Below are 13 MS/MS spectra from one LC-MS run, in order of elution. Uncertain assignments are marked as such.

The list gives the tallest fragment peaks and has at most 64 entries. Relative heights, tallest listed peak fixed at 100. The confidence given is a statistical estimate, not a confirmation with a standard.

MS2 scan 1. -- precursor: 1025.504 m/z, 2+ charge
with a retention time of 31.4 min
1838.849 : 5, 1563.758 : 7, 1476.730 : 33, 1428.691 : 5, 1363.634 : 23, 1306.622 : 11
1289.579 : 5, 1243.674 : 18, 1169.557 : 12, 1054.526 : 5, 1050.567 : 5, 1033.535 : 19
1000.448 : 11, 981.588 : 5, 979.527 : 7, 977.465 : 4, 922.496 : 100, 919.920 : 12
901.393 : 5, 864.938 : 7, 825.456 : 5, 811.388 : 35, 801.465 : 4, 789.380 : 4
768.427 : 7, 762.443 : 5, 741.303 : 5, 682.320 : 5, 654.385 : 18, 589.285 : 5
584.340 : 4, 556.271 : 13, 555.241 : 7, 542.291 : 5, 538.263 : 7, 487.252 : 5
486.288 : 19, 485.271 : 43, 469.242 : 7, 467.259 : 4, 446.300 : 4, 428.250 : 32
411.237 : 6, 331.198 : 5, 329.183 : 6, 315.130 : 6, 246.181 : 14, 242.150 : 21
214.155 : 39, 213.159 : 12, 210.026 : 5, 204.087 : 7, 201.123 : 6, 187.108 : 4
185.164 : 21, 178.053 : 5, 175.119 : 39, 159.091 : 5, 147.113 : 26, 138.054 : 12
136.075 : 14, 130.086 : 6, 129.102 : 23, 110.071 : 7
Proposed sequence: (cam)-ALSGTSPDDVQPGPSVGPPSK 0.65
Assignments: y1-H2O at 129.10 | y1-NH3 at 130.09 | y1 at 147.11 | int SV at 187.11 | int LS at 201.12 | a2 at 214.16 | b2 at 242.15 | b3 at 329.18 | y3 at 331.20 | y4 at 428.25 | y5-H2O at 467.26 | b5-H2O at 469.24 | y5 at 485.27 | b5 at 487.25 | int PDDVQ at 555.24 | b6-H2O at 556.27 | y6 at 584.34 | y8 at 768.43 | y9 at 825.46 | b9 at 901.39 | y10 at 922.50 | b10 at 1000.45 | y11-NH3 at 1033.54 | y11 at 1050.57 | y15 at 1476.73 | y16 at 1563.76

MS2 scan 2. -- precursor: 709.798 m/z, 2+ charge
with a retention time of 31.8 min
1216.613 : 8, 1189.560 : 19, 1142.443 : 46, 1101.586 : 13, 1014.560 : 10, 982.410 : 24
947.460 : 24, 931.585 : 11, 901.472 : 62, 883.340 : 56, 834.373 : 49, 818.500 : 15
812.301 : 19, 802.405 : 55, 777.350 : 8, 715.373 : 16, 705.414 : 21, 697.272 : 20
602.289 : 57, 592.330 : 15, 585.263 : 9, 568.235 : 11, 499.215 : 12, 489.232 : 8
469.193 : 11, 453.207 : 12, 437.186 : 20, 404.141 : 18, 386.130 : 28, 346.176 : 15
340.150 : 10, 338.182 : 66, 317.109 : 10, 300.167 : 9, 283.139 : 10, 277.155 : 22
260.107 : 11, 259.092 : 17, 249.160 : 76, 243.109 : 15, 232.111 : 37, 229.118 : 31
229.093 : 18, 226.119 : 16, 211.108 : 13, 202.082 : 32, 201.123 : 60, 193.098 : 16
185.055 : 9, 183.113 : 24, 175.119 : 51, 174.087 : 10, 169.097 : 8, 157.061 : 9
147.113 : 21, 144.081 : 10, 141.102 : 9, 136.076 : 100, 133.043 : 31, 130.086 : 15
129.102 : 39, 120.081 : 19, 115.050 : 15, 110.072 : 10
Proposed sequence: YIC(cam)VADEDDYR 0.99
Backbone bonds with an ion: 9 of 10; Order taken from the database: Y1-I2
Assignments: imm. C(cam) at 133.04 | imm. Y at 136.08 | y1 at 175.12 | a2 at 249.16 | b2 at 277.16 | y2 at 338.18 | b3 at 437.19 | y3 at 453.21 | y4 at 568.24 | y5 at 697.27 | y6 at 812.30 | y7 at 883.34 | y8 at 982.41 | y9 at 1142.44

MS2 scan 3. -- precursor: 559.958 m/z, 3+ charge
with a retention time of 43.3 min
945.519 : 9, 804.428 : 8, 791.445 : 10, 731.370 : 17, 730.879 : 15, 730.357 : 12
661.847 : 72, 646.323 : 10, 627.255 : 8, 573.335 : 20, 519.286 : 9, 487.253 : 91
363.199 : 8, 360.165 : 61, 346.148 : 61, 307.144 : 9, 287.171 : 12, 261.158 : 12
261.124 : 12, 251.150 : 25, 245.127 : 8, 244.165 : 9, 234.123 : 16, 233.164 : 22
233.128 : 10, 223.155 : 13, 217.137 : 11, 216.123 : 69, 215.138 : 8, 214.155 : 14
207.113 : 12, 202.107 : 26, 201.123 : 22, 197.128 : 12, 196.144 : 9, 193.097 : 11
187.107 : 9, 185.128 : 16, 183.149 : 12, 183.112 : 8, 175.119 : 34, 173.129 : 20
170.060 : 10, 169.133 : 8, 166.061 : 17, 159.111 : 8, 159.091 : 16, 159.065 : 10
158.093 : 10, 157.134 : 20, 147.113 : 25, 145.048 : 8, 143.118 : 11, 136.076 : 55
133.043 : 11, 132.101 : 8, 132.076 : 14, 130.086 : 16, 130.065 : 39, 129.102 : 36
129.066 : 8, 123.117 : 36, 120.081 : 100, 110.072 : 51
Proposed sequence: IPKFSIGDSPDSSTPK selected as M+2 0.45
Assignments: imm. F at 120.08 | y1-H2O at 129.10 | y1-NH3 at 130.09 | y1 at 147.11 | a2 at 183.15 | y2 at 244.17 | b5^2+ at 287.17 | y5 at 519.29 | b5 at 573.34 | y7 at 731.37 | b9 at 945.52

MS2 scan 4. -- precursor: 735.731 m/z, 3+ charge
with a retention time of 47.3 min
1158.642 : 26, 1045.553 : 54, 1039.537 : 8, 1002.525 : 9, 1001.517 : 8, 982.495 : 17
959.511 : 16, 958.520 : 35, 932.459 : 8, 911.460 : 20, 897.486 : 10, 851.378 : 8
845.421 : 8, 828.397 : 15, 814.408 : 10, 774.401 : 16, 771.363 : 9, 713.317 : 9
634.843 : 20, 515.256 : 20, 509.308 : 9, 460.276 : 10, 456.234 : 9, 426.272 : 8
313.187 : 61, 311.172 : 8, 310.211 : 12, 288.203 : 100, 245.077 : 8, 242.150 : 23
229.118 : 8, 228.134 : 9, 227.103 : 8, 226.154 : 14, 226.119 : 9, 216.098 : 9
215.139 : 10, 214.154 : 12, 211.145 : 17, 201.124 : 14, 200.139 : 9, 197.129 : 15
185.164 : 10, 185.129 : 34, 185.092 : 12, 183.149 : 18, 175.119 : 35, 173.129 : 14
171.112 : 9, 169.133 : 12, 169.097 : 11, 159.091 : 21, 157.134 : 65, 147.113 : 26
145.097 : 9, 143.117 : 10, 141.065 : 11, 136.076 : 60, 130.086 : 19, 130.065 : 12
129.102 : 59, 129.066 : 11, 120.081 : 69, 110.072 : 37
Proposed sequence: no reliable match

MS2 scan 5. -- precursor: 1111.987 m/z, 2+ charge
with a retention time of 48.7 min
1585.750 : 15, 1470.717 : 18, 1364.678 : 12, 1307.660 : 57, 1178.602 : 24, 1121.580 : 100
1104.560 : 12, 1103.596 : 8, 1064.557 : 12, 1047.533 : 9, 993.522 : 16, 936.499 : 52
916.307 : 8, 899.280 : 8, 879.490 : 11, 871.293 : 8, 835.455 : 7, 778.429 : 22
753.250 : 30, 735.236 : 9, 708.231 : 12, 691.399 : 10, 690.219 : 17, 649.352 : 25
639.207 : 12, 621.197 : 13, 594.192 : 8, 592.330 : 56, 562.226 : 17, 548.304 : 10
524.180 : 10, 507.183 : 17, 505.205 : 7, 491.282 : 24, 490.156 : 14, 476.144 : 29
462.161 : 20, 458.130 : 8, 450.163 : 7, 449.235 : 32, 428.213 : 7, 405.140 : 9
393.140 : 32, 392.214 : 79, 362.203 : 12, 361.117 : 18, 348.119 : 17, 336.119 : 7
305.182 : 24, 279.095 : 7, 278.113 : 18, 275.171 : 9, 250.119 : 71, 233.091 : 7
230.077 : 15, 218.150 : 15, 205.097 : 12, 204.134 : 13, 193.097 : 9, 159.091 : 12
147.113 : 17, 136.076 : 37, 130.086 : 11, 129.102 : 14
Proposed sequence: not identified

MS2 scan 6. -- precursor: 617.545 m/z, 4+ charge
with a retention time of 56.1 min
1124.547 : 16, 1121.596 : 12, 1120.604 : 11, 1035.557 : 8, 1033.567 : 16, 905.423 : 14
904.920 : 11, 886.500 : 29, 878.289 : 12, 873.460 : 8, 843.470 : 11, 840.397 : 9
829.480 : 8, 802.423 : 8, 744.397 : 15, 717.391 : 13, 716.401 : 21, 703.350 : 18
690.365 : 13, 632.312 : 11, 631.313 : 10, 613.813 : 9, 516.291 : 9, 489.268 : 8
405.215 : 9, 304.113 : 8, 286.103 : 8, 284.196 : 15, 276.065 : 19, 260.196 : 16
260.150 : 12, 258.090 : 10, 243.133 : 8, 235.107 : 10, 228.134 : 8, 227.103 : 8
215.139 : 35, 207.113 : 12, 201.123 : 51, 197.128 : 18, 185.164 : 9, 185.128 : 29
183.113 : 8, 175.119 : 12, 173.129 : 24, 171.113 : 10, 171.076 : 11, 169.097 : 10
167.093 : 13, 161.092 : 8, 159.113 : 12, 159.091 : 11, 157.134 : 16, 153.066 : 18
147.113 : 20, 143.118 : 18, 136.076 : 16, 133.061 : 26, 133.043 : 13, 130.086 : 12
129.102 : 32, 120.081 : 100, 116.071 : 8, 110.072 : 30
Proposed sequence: ELSTDIED(cam)FVHPGHGDLSGWAK 0.25 / ELSTDIEDFVH(cam)PGHGDLSGWAK 0.10
Assignments under the best match: imm. H at 110.07 | imm. F at 120.08 | y1-H2O at 129.10 | y1-NH3 at 130.09 | y1 at 147.11 | imm. W at 159.09 | y2-NH3 at 201.12 | a2 at 215.14 | b2 at 243.13 | int STD-H2O at 286.10 | int STD at 304.11 | y12^2+ at 631.31 | y15^2+ at 840.40 | y16^2+ at 904.92 | y16^2+ 13C at 905.42 | y11 at 1124.55

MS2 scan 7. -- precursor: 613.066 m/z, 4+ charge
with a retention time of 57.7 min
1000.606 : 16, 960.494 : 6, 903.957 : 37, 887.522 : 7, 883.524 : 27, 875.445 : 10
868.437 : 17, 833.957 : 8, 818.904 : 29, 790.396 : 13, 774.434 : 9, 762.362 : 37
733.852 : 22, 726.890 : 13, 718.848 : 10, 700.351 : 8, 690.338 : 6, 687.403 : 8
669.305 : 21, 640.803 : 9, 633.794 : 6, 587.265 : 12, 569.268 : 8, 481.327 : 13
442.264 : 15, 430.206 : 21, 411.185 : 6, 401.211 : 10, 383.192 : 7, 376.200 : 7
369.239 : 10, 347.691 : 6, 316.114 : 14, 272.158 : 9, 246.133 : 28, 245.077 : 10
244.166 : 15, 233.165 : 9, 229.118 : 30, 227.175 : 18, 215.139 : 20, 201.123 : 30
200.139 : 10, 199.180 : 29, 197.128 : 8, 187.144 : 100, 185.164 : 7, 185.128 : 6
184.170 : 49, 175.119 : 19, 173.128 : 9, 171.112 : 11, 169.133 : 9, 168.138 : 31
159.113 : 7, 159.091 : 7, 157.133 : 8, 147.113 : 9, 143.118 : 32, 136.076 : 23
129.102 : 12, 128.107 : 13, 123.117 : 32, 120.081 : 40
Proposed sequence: TIEDAIAVLSVAEEAADRH(cam)PER 0.40 / TIEDAIAVLSVAEEAAD(cam)RHPER 0.15 / TIEDAIAVLSVAEE(cam)AADRHPER 0.15
Assignments under the best match: y1 at 175.12 | a2 at 187.14 | b2-H2O at 197.13 | b2 at 215.14 | int EDA at 316.11 | y5^2+ at 376.20 | y3 at 401.21 | y9^2+ at 569.27 | y10^2+ at 633.79 | y11^2+ at 669.31 | y12^2+ at 718.85 | y13^2+ at 762.36 | y14^2+ at 818.90 | y15^2+ at 868.44 | y16^2+ at 903.96 | y17^2+ at 960.49

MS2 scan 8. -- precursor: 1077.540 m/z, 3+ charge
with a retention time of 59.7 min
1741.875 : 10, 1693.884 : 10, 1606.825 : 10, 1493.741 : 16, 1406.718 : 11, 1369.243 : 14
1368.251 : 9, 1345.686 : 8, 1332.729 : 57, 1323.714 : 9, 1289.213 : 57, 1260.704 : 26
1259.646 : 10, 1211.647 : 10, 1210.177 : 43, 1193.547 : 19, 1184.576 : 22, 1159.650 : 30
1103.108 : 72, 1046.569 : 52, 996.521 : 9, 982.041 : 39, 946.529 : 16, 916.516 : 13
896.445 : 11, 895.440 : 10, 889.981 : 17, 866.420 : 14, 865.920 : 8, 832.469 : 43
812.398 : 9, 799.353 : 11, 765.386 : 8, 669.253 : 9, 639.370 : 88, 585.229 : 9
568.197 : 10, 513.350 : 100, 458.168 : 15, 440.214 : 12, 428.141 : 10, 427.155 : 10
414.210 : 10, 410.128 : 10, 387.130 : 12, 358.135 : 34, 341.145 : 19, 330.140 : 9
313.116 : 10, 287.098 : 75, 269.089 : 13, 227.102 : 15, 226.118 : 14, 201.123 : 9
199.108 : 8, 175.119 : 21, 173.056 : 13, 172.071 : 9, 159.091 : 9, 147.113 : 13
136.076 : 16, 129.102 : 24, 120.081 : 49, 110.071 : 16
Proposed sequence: KKEPVGDDESVPENVLSFDDLTADALANLK selected as M+1 0.85
Backbone bonds with an ion: 8 of 29; Order taken from the database: E3-V11, P12-V15, D19-L21, T22-L29
Assignments: imm. F at 120.08 | b2^2+ at 129.10 | y1 at 147.11 | b15^2+ at 812.40 | y9 at 916.52 | b11 at 1184.58 | y12 at 1259.65 | y13 at 1406.72 | y14 at 1493.74 | y15 at 1606.83

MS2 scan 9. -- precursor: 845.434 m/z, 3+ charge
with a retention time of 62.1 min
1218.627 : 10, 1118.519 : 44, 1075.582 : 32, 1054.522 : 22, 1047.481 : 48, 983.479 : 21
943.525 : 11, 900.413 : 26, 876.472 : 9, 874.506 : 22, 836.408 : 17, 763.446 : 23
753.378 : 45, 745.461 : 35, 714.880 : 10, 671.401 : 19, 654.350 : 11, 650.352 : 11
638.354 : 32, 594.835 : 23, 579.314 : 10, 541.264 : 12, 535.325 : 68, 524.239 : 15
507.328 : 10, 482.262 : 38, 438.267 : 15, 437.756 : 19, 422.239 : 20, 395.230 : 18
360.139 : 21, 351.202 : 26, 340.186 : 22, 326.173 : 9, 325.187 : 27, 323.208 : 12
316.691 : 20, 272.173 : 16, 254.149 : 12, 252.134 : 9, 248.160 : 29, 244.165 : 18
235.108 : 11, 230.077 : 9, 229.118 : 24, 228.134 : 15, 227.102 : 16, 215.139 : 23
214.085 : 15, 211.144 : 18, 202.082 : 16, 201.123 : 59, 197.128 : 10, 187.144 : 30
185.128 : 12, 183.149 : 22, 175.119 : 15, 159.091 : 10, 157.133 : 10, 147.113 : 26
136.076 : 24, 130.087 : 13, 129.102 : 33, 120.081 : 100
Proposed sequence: DLPPGVALPLESNLAFM(ox)N(deam)GVSFTK 0.99
Backbone bonds with an ion: 13 of 23; Order taken from the database: D1-L2, P4-V6, L8-L14, G19-V20
Assignments: imm. F at 120.08 | y1-H2O at 129.10 | y1-NH3 at 130.09 | y1 at 147.11 | a2 at 201.12 | int GVA at 228.13 | b2 at 229.12 | y2 at 248.16 | int PPG at 252.13 | int PGV at 254.15 | int PGVA at 325.19 | b3 at 326.17 | int PLE at 340.19 | int PPGV at 351.20 | y3 at 395.23 | int PPGVA at 422.24 | y4 at 482.26 | y9^2+ at 524.24 | int PPGVAL at 535.33 | int PLESN at 541.26 | b6 at 579.31 | y6 at 638.35 | b7 at 650.35 | int PLESNL at 654.35 | y7 at 753.38 | y8 at 900.41 | y9-CH4SO at 983.48 | y9 at 1047.48 | y10-CH4SO at 1054.52 | y10 at 1118.52

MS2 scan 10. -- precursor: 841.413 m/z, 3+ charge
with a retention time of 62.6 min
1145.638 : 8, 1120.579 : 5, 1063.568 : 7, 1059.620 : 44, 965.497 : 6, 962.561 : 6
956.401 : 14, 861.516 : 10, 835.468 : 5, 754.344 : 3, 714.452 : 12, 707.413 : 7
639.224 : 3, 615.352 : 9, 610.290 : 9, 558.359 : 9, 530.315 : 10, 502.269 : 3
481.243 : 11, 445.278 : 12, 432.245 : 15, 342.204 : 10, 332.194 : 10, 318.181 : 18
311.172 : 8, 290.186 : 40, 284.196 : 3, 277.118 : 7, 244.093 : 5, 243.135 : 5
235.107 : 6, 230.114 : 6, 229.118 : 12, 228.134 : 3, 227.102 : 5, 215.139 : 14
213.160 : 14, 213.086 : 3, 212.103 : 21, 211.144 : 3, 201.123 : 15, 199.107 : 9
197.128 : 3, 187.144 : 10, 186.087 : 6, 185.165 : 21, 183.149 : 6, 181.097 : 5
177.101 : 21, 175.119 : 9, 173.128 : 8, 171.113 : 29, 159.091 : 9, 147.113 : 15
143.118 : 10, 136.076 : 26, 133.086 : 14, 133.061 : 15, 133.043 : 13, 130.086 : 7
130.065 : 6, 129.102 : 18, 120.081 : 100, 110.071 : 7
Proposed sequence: (cam)-FIYEGSSDFSC(cam)LPTFGVIIGQK 0.70
Assignments: imm. F at 120.08 | y1-H2O at 129.10 | y1-NH3 at 130.09 | imm. C(cam) at 133.04 | imm. Y at 136.08 | int IG-CO at 143.12 | y1 at 147.11 | int IG at 171.11 | a1 at 177.10 | int PT-H2O at 181.10 | int LP-CO at 183.15 | int VI-CO at 185.17 | int GQ at 186.09 | int PT at 199.11 | int LP at 211.14 | int VI at 213.16 | int FS at 235.11 | int IIG at 284.20 | a2 at 290.19 | b2 at 318.18 | y3 at 332.19 | y4 at 445.28 | b3 at 481.24 | int PTFGV at 502.27 | y10^2+ at 530.32 | y5 at 558.36 | b4 at 610.29 | int PTFGVI at 615.35 | y7 at 714.45 | b6 at 754.34 | y8 at 861.52 | b8 at 956.40 | y9 at 962.56 | y10 at 1059.62

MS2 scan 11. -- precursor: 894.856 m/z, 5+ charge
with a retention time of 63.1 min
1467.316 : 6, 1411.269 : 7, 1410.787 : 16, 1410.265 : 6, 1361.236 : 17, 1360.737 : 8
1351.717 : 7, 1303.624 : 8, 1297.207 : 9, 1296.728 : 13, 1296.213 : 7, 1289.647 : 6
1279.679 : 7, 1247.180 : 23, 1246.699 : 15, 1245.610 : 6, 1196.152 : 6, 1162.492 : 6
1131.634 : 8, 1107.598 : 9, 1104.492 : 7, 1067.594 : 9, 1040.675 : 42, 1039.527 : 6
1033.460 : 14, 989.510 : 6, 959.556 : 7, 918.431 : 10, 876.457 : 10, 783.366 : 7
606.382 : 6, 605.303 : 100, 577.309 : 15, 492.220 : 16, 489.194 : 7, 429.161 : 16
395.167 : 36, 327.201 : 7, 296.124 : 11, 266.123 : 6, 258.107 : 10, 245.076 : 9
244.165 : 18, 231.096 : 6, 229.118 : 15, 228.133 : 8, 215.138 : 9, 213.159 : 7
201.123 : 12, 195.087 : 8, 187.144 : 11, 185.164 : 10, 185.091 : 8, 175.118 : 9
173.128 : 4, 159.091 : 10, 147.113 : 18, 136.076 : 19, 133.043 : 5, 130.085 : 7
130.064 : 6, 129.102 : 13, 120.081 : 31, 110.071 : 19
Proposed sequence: HGAEPLPSEDENC(cam)TLVEVTEEEVENSVK(cm)HIPSLATVILVK 0.35
Assignments: imm. H at 110.07 | y1-H2O at 129.10 | y1-NH3 at 130.09 | imm. C(cam) at 133.04 | y1 at 147.11 | int VT-CO at 173.13 | int PS at 185.09 | int LV-CO at 185.16 | int TL-CO at 187.14 | b2 at 195.09 | int VT at 201.12 | int LV at 213.16 | int TL at 215.14 | int VE at 229.12 | int TE at 231.10 | int ED at 245.08 | int GAE at 258.11 | b3 at 266.12 | b4 at 395.17 | int PSED at 429.16 | b5 at 492.22 | a6 at 577.31 | b6 at 605.30 | b9 at 918.43 | b10 at 1033.46 | y10 at 1040.68 | y19^2+ at 1067.59 | b20^2+ at 1104.49 | b11 at 1162.49 | y22^2+ at 1247.18 | y23^2+ at 1296.73 | y24^2+ at 1361.24 | y25^2+ at 1410.79 | y26^2+ at 1467.32

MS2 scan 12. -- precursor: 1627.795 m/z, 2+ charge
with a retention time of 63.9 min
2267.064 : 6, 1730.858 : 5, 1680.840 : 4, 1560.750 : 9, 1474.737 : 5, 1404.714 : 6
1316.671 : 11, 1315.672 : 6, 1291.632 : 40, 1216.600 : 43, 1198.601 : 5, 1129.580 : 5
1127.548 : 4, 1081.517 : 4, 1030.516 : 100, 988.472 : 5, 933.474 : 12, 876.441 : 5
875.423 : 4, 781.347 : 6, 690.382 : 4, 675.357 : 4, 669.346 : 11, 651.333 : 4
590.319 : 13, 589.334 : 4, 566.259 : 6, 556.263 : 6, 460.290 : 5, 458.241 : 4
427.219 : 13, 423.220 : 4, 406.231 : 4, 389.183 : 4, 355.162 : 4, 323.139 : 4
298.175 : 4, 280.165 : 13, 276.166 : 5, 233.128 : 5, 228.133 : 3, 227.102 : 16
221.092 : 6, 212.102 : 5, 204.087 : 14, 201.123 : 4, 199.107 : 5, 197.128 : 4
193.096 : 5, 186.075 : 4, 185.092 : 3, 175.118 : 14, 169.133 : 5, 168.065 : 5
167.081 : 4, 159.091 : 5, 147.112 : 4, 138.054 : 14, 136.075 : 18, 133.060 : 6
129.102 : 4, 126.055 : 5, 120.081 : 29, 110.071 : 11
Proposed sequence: YGVPSLEELGFDTDGLSSAVWPGGETEALTR selected as M+1 0.90
Backbone bonds with an ion: 14 of 30; Order taken from the database: Y1-G2, V3-E8, L9-D14, G15-L16, S17-A19, G24-E25, A28-L29
Assignments: imm. F at 120.08 | imm. Y at 136.08 | imm. W at 159.09 | int PS-H2O at 167.08 | int VP-CO at 169.13 | y1 at 175.12 | int PS at 185.09 | a2 at 193.10 | int VP at 197.13 | int SL at 201.12 | int PGG at 212.10 | b2 at 221.09 | y2 at 276.17 | int PSL-H2O at 280.17 | int PSL at 298.18 | int PSLE at 427.22 | y4 at 460.29 | int PSLEE at 556.26 | y5 at 589.33 | int PSLEEL at 669.35 | y6 at 690.38 | b8 at 875.42 | y8 at 876.44 | y9 at 933.47 | y10 at 1030.52 | y11-H2O at 1198.60 | y11 at 1216.60 | y12 at 1315.67 | y12 13C at 1316.67 | y15 at 1560.75 | y17 at 1730.86

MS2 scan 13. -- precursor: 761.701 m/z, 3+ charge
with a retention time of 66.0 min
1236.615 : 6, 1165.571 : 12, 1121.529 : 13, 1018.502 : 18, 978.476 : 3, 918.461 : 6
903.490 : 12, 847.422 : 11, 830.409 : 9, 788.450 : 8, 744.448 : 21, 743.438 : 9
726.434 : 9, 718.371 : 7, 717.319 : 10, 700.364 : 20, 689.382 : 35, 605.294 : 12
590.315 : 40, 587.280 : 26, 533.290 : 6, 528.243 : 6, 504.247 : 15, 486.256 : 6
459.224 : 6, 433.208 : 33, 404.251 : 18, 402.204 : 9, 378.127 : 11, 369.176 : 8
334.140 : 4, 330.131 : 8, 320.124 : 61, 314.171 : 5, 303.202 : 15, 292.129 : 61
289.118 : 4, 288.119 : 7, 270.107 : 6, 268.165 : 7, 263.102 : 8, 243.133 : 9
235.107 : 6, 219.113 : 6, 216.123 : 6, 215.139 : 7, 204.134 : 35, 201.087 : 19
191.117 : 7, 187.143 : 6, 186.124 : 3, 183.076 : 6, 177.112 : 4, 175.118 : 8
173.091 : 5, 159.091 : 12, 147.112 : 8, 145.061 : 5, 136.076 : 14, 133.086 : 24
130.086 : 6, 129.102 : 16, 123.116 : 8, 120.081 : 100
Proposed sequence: (cam)-DFIATLEAEAFDDVVGETVGK 0.65 / D(cam)FIATLEAEAFDDVVGETVGK 0.10
Assignments under the best match: imm. F at 120.08 | y1-H2O at 129.10 | y1-NH3 at 130.09 | a1 at 145.06 | y1 at 147.11 | int AT at 173.09 | int EA-H2O at 183.08 | y2-H2O at 186.12 | int TL-CO at 187.14 | int AF-CO at 191.12 | int EA at 201.09 | y2 at 204.13 | int TL at 215.14 | int AF at 219.11 | int FD-CO at 235.11 | int LE at 243.13 | int FD at 263.10 | int GET-H2O at 270.11 | int GET at 288.12 | a2 at 292.13 | y3 at 303.20 | int LEA at 314.17 | b2 at 320.12 | int EAE at 330.13 | int AFD at 334.14 | int FDD at 378.13 | y4 at 404.25 | b3 at 433.21 | b4 at 504.25 | y5 at 533.29 | b5-H2O at 587.28 | y6 at 590.32 | b5 at 605.29 | y7 at 689.38 | b6-H2O at 700.36 | b6 at 718.37 | y8 at 788.45 | b7 at 847.42 | y9 at 903.49 | b8 at 918.46 | y10 at 1018.50 | y11 at 1165.57 | y12 at 1236.62

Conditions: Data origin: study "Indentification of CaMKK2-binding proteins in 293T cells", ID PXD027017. Sampled organism(s): Homo sapiens. Experimental condition: strain: HEK293T; material: cells; genotype: overexpression of Flag-CaMKK2; treatment: pull-down with bait Flag-CaMKK2; extract: anti-Flag immunoprecipitate. The sample was digested using trypsin. MS instrument: Q Exactive | fragmentation: HCD.